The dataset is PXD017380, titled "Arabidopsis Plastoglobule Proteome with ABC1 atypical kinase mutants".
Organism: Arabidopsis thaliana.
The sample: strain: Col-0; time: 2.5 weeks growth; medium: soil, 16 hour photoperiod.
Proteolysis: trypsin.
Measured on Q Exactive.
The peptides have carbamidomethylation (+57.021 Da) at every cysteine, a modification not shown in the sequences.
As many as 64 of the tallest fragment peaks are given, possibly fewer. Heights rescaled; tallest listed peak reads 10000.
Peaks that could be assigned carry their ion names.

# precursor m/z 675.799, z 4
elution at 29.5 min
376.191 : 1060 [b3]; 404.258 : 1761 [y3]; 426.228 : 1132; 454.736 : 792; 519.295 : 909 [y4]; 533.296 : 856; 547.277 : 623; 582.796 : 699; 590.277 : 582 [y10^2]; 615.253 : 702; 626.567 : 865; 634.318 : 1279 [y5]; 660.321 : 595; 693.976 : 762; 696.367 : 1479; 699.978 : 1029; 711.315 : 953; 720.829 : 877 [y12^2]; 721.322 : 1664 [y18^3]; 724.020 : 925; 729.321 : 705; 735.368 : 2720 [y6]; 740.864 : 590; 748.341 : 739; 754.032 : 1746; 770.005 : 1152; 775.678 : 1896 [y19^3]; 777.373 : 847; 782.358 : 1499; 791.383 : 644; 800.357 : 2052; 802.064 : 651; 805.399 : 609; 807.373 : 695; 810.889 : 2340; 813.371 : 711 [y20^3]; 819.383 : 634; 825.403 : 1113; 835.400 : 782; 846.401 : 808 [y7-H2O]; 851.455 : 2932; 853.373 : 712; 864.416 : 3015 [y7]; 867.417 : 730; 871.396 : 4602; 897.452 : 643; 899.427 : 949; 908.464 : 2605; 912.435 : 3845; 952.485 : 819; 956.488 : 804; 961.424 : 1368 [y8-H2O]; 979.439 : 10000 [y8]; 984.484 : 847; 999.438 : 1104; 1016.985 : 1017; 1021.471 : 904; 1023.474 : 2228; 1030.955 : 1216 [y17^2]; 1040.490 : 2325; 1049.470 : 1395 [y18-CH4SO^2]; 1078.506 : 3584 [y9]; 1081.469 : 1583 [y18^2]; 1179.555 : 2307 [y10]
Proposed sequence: DFLYTDM[Oxidation]KTENM[Oxidation]TVDETDDTRK (prob. 99%)
Mods: oxidation on M7 and oxidation on M12
Formula: C111H174N28O46S2
Theoretical neutral mass: 2699.1578 Da
Share of listed intensity explained: 41%
Bonds covered: 13 of 21
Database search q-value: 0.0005
Order not fixed by the main ion series: D1-F2, D6-E10, N11-M12, T20-K22